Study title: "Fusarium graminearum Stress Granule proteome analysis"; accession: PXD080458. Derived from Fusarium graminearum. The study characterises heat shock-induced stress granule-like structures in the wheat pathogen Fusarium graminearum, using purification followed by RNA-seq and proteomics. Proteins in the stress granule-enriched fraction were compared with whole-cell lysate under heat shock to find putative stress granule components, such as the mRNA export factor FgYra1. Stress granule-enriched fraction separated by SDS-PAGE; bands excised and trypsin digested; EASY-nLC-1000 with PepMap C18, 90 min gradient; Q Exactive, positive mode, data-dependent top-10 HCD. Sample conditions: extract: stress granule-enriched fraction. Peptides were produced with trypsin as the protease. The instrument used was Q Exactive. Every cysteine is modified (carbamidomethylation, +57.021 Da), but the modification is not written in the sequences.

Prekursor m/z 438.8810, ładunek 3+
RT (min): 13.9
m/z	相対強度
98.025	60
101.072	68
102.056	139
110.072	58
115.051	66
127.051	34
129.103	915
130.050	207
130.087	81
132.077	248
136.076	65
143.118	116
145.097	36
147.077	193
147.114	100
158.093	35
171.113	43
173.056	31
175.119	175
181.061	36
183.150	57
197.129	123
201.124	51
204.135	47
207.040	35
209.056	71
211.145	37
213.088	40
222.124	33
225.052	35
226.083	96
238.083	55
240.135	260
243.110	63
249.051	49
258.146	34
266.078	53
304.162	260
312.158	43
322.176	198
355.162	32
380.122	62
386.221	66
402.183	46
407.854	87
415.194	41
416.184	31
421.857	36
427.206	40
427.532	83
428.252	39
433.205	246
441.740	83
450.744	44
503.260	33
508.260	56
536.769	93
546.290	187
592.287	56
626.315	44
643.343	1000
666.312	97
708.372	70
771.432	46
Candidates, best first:
- NQGDEKPLEER	0.99
Theoretical neutral mass: 1313.6212 Da | Precursor error: +0.0 ppm | Share of listed intensity explained: 49% | From protein: Pre-mRNA-splicing factor ISY1 (FUG_LOCUS431532, A0A4E9EEZ0) | Order taken from the database: N1-Q2
Annotated peaks:
- y5, 643.343
- y2, 304.162
- int EK-H2O, 240.135
- y3, 433.205
- y5^2, 322.176
- y4, 546.290
- y1, 175.119
- imm(E), 102.056
- b2-NH3, 226.083
- y9^2, 536.769
- y7-H2O^2, 441.740
- imm(Q), 101.072
- y6^2, 386.221
- b2, 243.110
- int PL-CO, 183.150
- y10-NH3^2, 592.287
- y8^2, 508.260
- y6, 771.432
- y7^2, 450.744
- y5-NH3, 626.315
- y3-H2O, 415.194
- int PL, 211.145
- y1-NH3, 158.093
- int EK, 258.146
- int GD, 173.056